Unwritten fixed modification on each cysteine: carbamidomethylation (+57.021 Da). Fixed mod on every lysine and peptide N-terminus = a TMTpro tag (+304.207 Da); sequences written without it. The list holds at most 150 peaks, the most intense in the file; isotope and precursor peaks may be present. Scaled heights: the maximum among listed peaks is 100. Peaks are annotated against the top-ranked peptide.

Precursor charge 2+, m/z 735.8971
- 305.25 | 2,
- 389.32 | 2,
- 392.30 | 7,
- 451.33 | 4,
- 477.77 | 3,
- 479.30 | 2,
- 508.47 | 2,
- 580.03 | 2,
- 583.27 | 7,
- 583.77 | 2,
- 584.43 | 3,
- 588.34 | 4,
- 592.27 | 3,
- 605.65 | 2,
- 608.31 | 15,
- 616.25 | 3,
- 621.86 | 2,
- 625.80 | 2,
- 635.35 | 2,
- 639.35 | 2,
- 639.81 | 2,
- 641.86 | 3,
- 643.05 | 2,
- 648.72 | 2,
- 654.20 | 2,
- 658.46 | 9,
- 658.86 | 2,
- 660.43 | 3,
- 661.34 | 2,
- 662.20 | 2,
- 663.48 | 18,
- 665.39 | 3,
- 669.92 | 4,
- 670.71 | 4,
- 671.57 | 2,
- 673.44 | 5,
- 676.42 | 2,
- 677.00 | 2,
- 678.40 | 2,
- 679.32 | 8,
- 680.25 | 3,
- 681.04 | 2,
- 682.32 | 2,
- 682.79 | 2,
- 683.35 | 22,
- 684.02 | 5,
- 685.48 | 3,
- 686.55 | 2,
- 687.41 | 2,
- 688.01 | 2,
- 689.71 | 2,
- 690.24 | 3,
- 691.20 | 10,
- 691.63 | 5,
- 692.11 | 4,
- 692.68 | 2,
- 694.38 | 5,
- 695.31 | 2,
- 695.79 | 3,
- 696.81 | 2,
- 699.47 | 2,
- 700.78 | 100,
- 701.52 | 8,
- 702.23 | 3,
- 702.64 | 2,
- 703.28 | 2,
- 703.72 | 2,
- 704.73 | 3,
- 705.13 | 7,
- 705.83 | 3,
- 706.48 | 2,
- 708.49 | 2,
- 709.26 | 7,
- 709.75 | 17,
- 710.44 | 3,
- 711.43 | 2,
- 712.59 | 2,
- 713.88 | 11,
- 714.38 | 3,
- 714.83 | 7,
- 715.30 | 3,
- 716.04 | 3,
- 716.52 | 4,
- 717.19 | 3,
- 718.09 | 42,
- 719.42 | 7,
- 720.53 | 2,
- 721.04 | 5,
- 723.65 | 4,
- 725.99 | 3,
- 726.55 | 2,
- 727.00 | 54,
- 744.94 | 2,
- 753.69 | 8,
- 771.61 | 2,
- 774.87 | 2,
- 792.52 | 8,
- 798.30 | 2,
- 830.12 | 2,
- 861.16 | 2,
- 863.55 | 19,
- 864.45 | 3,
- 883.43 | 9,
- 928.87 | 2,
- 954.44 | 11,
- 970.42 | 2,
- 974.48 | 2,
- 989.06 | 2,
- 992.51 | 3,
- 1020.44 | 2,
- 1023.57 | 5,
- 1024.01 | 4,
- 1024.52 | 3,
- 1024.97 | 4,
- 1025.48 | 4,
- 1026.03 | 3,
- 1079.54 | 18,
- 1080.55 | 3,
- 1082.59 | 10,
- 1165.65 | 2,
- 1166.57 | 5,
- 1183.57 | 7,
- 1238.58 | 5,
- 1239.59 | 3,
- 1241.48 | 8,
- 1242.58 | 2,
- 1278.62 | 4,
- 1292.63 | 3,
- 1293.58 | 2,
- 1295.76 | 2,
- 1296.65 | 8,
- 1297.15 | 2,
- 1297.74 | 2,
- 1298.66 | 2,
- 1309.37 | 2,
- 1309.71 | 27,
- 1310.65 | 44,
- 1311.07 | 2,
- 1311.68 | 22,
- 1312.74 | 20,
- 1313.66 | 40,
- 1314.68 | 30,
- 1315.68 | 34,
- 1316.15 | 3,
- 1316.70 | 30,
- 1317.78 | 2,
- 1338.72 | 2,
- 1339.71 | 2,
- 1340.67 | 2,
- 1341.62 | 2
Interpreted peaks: precursor-H2O^2 (727.00), y8 (863.55), y10 (1079.54), b3 (608.31), b7 (954.44), b8 (1082.59), b6 (883.43), b4 (679.32), y7 (792.52), b10 (1296.65), b1 (392.30), b9 (1183.57), b9-NH3 (1166.57), b10-H2O (1278.62), a2 (451.33), y5 (588.34), y10+i (1080.55), b4+i (680.25), y9 (992.51), y8+i (864.45), b9-H2O (1165.65)
Match: SSEAGFAQTIR
P(correct): 99%
Not ruled out: n/a
PTMs: only the fixed ones
Calculated mass: 1469.7799 Da
Precursor mass error: -0.2 ppm
Intensity explained: 20%
Cleavages seen: 9 of 10
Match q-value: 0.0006
Protein: Secreted subtilisin-like protease (KY5_1732, A0A291Q4P7)
Residues: 101-111
Specificity: one end was not made by the enzyme

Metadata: Origin (species): Streptomyces formicae. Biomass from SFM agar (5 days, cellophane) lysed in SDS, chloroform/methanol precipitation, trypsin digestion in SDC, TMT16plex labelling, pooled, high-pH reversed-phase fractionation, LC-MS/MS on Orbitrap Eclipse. Protein cleavage by trypsin. Acquisition: CID on Orbitrap Eclipse. Fragment masses are of low resolution, good to about 0.5 m/z.